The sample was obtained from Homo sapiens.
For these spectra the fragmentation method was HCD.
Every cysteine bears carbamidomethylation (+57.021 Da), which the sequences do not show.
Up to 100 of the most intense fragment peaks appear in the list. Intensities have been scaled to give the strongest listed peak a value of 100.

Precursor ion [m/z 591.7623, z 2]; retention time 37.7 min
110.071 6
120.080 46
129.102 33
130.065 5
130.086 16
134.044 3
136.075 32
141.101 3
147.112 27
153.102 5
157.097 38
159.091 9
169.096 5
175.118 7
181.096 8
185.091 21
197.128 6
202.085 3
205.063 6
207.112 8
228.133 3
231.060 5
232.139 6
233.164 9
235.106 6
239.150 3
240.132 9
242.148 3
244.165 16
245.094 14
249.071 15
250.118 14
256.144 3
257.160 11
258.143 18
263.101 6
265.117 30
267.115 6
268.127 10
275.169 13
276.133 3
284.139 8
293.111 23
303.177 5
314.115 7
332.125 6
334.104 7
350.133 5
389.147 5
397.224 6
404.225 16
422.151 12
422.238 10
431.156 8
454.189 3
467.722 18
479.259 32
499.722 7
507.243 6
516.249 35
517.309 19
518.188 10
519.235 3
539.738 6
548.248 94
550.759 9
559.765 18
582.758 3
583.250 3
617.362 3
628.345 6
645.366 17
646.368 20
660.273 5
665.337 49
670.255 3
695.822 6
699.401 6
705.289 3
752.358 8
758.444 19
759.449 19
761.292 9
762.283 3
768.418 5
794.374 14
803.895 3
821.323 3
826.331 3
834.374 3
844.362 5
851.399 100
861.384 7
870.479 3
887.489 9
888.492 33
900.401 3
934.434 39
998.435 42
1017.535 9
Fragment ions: [(147.112, "y1 +K"), (275.169, "y2 +Q"), (422.238, "y3 +F"), (479.259, "y4 +G"), (665.337, "y5 +W"), (794.374, "y6 +E"), (851.399, "y7 +G"), (998.435, "y8 +M[Oxidation]"), (499.722, "y8^2"), (548.248, "y9^2 +P"), (185.091, "b2 +SP"), (332.125, "b3 +M[Oxidation]"), (389.147, "b4 +G"), (518.188, "b5 +E"), (761.292, "b7 +WG"), (129.102, "y1-H2O"), (130.086, "y1-NH3"), (257.160, "y2-H2O"), (258.143, "y2-NH3"), (404.225, "y3-H2O"), (834.374, "y7-NH3"), (934.434, "y8-CH4SO"), (467.722, "y8-CH4SO^2"), (516.249, "y9-CH4SO^2"), (539.738, "y9-NH3^2"), (268.127, "b3-CH4SO"), (314.115, "b3-H2O"), (454.189, "b5-CH4SO"), (844.362, "b8-CH4SO"), (157.097, "a2"), (559.765, "prec-CH4SO^2"), (582.758, "prec-H2O^2"), (583.250, "prec-NH3^2"), (205.063, "int. M[Oxidation]G"), (245.094, "int. PM[Oxidation]"), (276.133, "int. FQ"), (334.104, "int. M[Oxidation]GE"), (431.156, "int. PM[Oxidation]GE"), (519.235, "int. WGFQ"), (120.080, "imm. F"), (159.091, "imm. W")]
Best candidate: SPM[Oxidation]GEWGFQK, probability 99%
PTMs: oxidation on M3 | Elemental formula: C53H75N13O16S | Backbone bonds with an ion: 9 of 9 | From protein: Starch-binding domain-containing protein 1 (STBD1, O95210) | Species: Homo sapiens | Neutral mass: 1181.510 Da